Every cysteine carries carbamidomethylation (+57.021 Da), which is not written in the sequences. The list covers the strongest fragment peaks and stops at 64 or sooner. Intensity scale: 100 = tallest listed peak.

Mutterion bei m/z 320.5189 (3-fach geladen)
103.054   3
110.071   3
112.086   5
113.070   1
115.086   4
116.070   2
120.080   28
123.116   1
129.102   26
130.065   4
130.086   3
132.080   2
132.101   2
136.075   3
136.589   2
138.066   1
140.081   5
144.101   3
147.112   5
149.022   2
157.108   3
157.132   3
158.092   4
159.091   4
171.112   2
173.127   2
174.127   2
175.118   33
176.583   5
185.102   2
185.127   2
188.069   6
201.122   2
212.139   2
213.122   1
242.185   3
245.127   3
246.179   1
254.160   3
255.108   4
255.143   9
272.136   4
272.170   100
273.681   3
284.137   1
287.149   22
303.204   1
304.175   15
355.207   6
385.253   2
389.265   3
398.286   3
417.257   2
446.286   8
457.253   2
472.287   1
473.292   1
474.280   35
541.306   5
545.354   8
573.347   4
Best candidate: FRLGVDPR
Assignment confidence: 0.99
Precursor mass error: +0.0 ppm
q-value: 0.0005
Taxon: Bacillus subtilis
Measured neutral mass: 958.535 Da
Order not fixed by the main ion series: F1-R2
Assignments:
m/z 175.118: y1 +R
m/z 272.170: y2 +P
m/z 136.589: y2++
m/z 304.175: b2 +FR
m/z 417.257: b3 +L
m/z 474.280: b4 +G
m/z 573.347: b5 +V
m/z 157.108: y1-H2O
m/z 158.092: y1-NH3
m/z 254.160: y2-H2O
m/z 255.143: y2-NH3
m/z 287.149: b2-NH3
m/z 457.253: b4-NH3
m/z 389.265: a3
m/z 446.286: a4
m/z 545.354: a5
m/z 171.112: LG internal
m/z 112.086: immonium R-NH3
m/z 120.080: immonium F

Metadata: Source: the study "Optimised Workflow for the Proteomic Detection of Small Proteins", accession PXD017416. The sample is from Bacillus subtilis subsp. subtilis str. 168. Sample conditions: strain: 168 trp+; material: cells (intracellular proteins); extract: Lys-C digest; method: Q Exactive, HCD. Dissociation method: HCD.